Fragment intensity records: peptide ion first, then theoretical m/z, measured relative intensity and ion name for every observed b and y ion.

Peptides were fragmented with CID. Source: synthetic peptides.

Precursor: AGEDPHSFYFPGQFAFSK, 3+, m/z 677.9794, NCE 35
234.145/1 "y2"
258.108/1 "b3"
373.135/4 "b4"
381.213/3 "y3"
441.229/100 "y8^2"
452.250/3 "y4"
470.188/1 "b5"
502.709/5 "b9^2"
514.764/19 "y9^2"
576.243/51 "b10^2"
596.295/4 "y10^2"
599.319/5 "y5"
607.247/9 "b6"
624.770/9 "b11^2"
653.280/11 "b12^2"
669.830/8 "y11^2"
713.346/1 "y12^2"
717.310/4 "b13^2"
727.377/4 "y6"
781.875/2 "y13^2"
784.399/10 "y7"
790.844/3 "b14^2"
826.362/5 "b15^2"
830.401/17 "y14^2"
841.348/2 "b8"
881.452/57 "y8"
887.915/8 "y15^2"
899.897/2 "b16^2"
943.413/4 "b17^2"
952.436/5 "y16^2"
980.947/4 "y17^2"
1004.411/11 "b9"
1028.520/4 "y9"
1151.479/33 "b10"

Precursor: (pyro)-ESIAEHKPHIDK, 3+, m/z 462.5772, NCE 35
147.113/7 "y1"
199.071/2 "b2"
256.645/1 "y4^2"
262.140/5 "y2"
305.171/14 "y5^2"
312.155/15 "b3"
369.219/9 "y6^2"
375.224/6 "y3"
383.193/11 "b4"
389.198/1 "b7^2"
437.748/54 "y7^2"
502.270/8 "y8^2"
506.254/12 "b9^2"
512.283/6 "y4"
537.788/45 "y9^2"
562.796/16 "b10^2"
594.330/8 "y10^2"
609.336/26 "y5"
620.309/100 "b11^2"
637.846/1 "y11^2"
649.294/8 "b6"
737.430/4 "y6"
777.389/10 "b7"
874.489/1 "y7"

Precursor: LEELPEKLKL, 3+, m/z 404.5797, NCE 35
132.102/1 "y1"
243.134/23 "b2"
260.197/2 "y2"
364.239/21 "y6^2"
372.177/3 "b3"
373.281/2 "y3"
420.229/1 "b7^2"
420.781/10 "y7^2"
476.771/18 "b8^2"
485.261/66 "b4"
501.376/2 "y4"
540.819/26 "b9^2"
549.824/100 "y9^2"
727.471/13 "y6"
840.555/1 "y7"

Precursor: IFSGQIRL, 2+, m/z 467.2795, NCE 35
261.160/34 "b2"
288.203/6 "y2"
337.203/1 "y6^2"
348.192/5 "b3"
401.287/18 "y3"
410.737/6 "y7^2"
529.346/2 "y4"
533.272/2 "b5"
586.367/9 "y5"
646.356/2 "b6"
673.399/100 "y6"
802.457/3 "b7"
820.468/6 "y7"

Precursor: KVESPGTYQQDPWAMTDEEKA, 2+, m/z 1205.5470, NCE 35
444.245/3 "b4"
476.235/4 "y4"
591.262/2 "y5"
692.310/5 "y6"
699.367/2 "b7"
774.835/2 "y13^2"
823.350/9 "y7"
862.430/5 "b8"
894.387/7 "y8"
983.928/7 "y17^2"
990.489/5 "b9"
1027.444/5 "y18^2"
1032.454/1 "b18^2"
1080.467/2 "y9"
1091.965/1 "y19^2"
1096.976/3 "b19^2"
1118.548/8 "b10"
1141.500/9 "y20^2"
1161.023/7 "b20^2"
1177.519/100 "y10"
1233.575/83 "b11"
1292.546/8 "y11"
1420.605/2 "y12"
1516.707/8 "b13"
1548.663/3 "y13"
1587.744/9 "b14"
1711.727/4 "y14"
1718.784/9 "b15"
1819.832/3 "b16"
1869.796/2 "y16"
1934.859/6 "b17"
1966.849/9 "y17"

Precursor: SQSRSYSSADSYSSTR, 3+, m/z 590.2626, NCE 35
216.098/3 "b2"
276.167/3 "y2"
307.151/2 "y5^2"
355.167/2 "b6^2"
363.199/12 "y3"
398.683/1 "b7^2"
408.180/2 "y7^2"
442.199/5 "b8^2"
443.699/2 "y8^2"
450.231/51 "y4"
459.231/11 "b4"
477.717/26 "b9^2"
487.215/4 "y9^2"
530.731/4 "y10^2"
535.231/41 "b10^2"
546.263/8 "b5"
578.747/100 "b11^2"
612.262/2 "y11^2"
613.294/31 "y5"
655.778/2 "y12^2"
660.279/28 "b12^2"
700.326/20 "y6"
703.795/18 "b13^2"
709.326/6 "b6"
733.829/2 "y13^2"
747.311/4 "b14^2"
777.345/20 "y14^2"
796.358/7 "b7"
797.834/15 "b15^2"
815.353/31 "y7"
841.374/2 "y15^2"
883.390/5 "b8"
886.390/5 "y8"
954.428/5 "b9"
973.422/2 "y9"
1069.454/2 "b10"
1156.487/1 "b11"

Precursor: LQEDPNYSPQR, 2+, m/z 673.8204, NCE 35
242.150/22 "b2"
371.193/11 "b3"
400.230/30 "y3"
431.214/2 "y7^2"
486.219/30 "b4"
487.262/64 "y4"
488.728/13 "y8^2"
617.278/9 "y10^2"
650.326/7 "y5"
697.315/3 "b6"
764.369/2 "y6"
860.378/42 "b7"
861.421/100 "y7"
947.411/21 "b8"
976.448/35 "y8"
1105.491/65 "y9"
1172.522/4 "b10"

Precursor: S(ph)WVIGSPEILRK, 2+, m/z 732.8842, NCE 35
303.214/9 "y2"
354.085/12 "b2"
416.298/15 "y3"
421.758/3 "y7^2"
450.269/11 "y8^2"
453.153/72 "b3"
506.811/26 "y9^2"
529.382/23 "y4"
556.345/44 "y10^2"
566.237/7 "b4"
623.259/6 "b5"
649.385/67 "y11^2"
658.425/10 "y5"
659.831/9 "b11^2"
710.291/35 "b6"
755.477/62 "y6"
807.344/3 "b7"
842.509/30 "y7"
899.531/100 "y8"
936.386/4 "b8"
1012.615/80 "y9"
1049.470/4 "b9"
1111.683/10 "y10"
1162.554/2 "b10"
1318.656/6 "b11"

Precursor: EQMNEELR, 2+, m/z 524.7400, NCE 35
175.119/34 "y1"
258.108/7 "b2"
273.648/4 "y4^2"
288.203/71 "y2"
330.669/3 "y5^2"
389.149/4 "b3"
396.189/42 "y6^2"
417.246/100 "y3"
460.219/16 "y7^2"
503.192/12 "b4"
546.288/93 "y4"
632.234/4 "b5"
660.331/62 "y5"
761.277/4 "b6"
791.372/51 "y6"
874.361/3 "b7"

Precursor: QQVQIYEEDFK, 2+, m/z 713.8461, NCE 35
257.124/3 "b2"
294.181/10 "y2"
334.150/1 "y5^2"
356.193/8 "b3"
409.208/7 "y3"
415.682/5 "y6^2"
472.224/4 "y7^2"
484.251/4 "b4"
536.253/9 "y8^2"
538.251/17 "y4"
585.787/22 "y9^2"
597.336/10 "b5"
649.817/9 "y10^2"
667.293/32 "y5"
760.399/2 "b6"
830.357/100 "y6"
889.441/4 "b7"
943.441/44 "y7"
1018.484/2 "b8"
1071.499/23 "y8"
1133.511/6 "b9"
1170.568/14 "y9"
1280.579/4 "b10"
1298.626/2 "y10"

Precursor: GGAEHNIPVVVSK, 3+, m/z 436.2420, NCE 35
216.644/1 "y4^2"
234.145/5 "y2"
315.130/100 "b4"
333.213/6 "y3"
340.162/51 "b7^2"
388.688/19 "b8^2"
487.756/6 "b10^2"
496.798/1 "y9^2"
531.350/10 "y5"
561.319/4 "y10^2"
566.232/4 "b6"
596.838/16 "y11^2"
628.403/96 "y6"
679.316/36 "b7"

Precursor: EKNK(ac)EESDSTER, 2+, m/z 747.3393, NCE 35
258.145/2 "b2"
304.162/6 "y2"
372.188/10 "b3"
400.693/2 "b6^2"
405.209/9 "y3"
492.241/100 "y4"
501.722/3 "b8^2"
542.293/12 "b4"
595.762/1 "b10^2"
607.268/20 "y5"
618.771/14 "y10^2"
660.284/4 "b11^2"
671.336/14 "b5"
682.818/46 "y11^2"
694.300/91 "y6"
800.378/7 "b6"
823.343/83 "y7"
952.385/67 "y8"
1002.437/40 "b8"
1122.491/41 "y9"
1190.517/1 "b10"
1236.534/80 "y10"
1319.560/10 "b11"

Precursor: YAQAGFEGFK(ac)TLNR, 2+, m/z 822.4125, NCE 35
235.108/2 "b2"
289.162/12 "y2"
363.166/15 "b3"
402.246/18 "y3"
434.203/15 "b4"
439.248/3 "y7^2"
491.225/6 "b5"
503.294/71 "y4"
503.769/8 "y8^2"
605.814/1 "y10^2"
621.793/6 "b11^2"
638.293/20 "b6"
641.333/3 "y11^2"
673.399/55 "y5"
678.335/1 "b12^2"
705.362/49 "y12^2"
735.357/1 "b13^2"
740.881/6 "y13^2"
767.336/38 "b7"
877.489/100 "y7"
971.426/20 "b9"
1006.532/73 "y8"
1141.531/45 "b10"
1153.600/38 "y9"
1210.621/79 "y10"
1242.579/14 "b11"
1281.659/52 "y11"
1355.663/19 "b12"
1409.717/2 "y12"
1469.706/10 "b13"